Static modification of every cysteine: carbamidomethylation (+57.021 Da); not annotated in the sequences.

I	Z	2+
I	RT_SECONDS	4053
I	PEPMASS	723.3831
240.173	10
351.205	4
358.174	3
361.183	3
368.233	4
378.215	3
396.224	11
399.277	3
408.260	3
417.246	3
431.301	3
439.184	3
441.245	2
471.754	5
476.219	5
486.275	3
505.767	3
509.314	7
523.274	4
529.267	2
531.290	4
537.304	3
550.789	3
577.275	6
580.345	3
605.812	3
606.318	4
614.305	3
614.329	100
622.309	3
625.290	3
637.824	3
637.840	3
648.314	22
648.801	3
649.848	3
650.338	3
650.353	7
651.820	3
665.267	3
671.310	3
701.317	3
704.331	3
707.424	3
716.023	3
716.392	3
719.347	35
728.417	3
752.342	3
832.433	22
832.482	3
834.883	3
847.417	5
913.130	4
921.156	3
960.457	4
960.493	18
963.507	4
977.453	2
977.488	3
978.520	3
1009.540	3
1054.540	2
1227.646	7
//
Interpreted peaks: y3 at 476.219 | y4 at 577.275 | y5 at 648.314 | y6 at 719.347 | y7 at 832.433 | y8 at 960.493 | y11 at 1227.646 | y12²⁺ at 649.848 | b5 at 486.275 | b6 at 614.329 | y11-NH3²⁺ at 605.812 | int. PGIQ at 396.224 | int. PGIQI at 509.314 | int. PGIQIA at 580.345 | y11-NH3²⁺ iso1 at 606.318
Plausible peptides:
  FAPGIQIAATWDR - 99%
PTMs: none; Chemical formula: C67H100N18O18; Mass error: +3.7 ppm; Bonds covered: 8 of 12; Observed mass: 1444.752 Da; Peptide ends: one end was not made by the enzyme; Order taken from the database: P3-I5, W11-R13

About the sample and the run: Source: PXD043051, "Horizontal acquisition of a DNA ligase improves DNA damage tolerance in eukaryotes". Sample: Adineta vaga. Experimental condition: material: whole animal soluble protein extract. Proteins were cut into peptides with trypsin. The data come from timsTOF Pro.